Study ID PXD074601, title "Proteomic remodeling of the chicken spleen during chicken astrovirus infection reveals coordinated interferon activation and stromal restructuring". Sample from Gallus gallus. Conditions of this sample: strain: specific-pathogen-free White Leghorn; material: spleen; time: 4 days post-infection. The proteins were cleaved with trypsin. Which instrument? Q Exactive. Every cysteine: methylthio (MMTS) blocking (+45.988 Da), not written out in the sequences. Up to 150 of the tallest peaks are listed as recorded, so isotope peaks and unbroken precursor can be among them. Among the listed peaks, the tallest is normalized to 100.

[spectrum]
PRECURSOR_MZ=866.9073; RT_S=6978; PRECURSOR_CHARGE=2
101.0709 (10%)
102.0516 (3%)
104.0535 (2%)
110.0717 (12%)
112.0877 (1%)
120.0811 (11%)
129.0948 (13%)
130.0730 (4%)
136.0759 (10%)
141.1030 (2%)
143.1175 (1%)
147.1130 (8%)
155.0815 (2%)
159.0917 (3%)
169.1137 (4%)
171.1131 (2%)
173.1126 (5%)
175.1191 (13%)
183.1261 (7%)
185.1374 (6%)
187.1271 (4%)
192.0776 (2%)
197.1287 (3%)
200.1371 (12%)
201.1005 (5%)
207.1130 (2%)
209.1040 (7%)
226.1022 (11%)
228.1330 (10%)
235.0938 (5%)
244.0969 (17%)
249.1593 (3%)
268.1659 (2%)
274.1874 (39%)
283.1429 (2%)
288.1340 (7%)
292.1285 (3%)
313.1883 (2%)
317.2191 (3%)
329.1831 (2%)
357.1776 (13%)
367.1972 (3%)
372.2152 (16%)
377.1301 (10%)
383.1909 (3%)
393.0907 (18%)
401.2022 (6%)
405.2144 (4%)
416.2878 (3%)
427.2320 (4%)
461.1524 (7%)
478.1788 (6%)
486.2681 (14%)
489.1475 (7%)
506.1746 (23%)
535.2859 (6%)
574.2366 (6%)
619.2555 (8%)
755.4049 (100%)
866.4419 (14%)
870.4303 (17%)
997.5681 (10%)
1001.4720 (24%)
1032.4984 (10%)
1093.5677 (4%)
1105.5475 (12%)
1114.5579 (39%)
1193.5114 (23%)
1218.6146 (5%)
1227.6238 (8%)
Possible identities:
1. ICNEILMDPTAPDVR (near certain, 99%)
Modified residues: only the fixed ones | Chemical formula: C72H121N19O24S3 | Precursor mass error: +0.4 ppm | Matched intensity: 50% | Bonds covered: 9 of 14 | Protein's organism: Gallus gallus | Order not shown by the fragments: I1-N3, P9-A11, P12-D13
Fragment assignments: y7 (755.4049), y2 (274.1874), y10 (1114.5579), y9 (1001.4720), b4 (506.1746), CNE internal (393.0907), y8 (870.4303), y4 (486.2681), y1 (175.1191), NEI internal (357.1776), b3 (377.1301), b5 (619.2555), b4-NH3 (489.1475), a4 (478.1788), a2 (235.0938), PTAP internal (367.1972), APDV internal (383.1909), immonium M (104.0535), immonium R-NH3 (112.0877)